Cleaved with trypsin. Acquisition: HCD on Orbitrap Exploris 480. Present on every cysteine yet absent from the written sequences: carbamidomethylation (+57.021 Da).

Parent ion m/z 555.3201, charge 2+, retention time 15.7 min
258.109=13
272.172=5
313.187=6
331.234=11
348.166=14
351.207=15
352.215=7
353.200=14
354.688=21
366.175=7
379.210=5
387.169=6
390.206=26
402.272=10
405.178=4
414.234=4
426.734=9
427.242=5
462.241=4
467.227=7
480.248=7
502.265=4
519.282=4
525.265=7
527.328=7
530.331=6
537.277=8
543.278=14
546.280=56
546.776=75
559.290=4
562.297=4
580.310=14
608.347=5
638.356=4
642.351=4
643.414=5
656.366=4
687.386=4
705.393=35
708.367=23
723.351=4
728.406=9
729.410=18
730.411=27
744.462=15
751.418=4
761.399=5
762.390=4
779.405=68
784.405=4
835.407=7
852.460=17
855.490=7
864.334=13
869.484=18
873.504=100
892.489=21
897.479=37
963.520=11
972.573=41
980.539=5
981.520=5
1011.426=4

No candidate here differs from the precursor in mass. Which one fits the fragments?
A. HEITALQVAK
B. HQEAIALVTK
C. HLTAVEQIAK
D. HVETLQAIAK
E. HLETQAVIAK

Answer: D, HVETLQAIAK. For the b and y ions, the match counts are 3 for A, 2 for B, 6 for C, 16 for D and 6 for E.

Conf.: firm, 99%
Assigned peaks:
873.504  y8
779.405  b7
972.573  y9
390.206  b7²⁺
708.367  b6
892.489  b8
354.688  b6²⁺
744.462  y7
348.166  b3-H2O
580.310  b5
331.234  y3
963.520  b9
402.272  y4
366.175  b3
855.490  y8-H2O
467.227  b4
530.331  y5
313.187  int(LQA)
643.414  y6
761.399  b7-H2O
414.234  int(TLQA)
562.297  b5-H2O
Probable second peptide in the scan: QEFPKEFGK/2 at m/z 555.28, with b2 258.109, b3 405.178, y4 480.248, y6 705.393, y7 852.460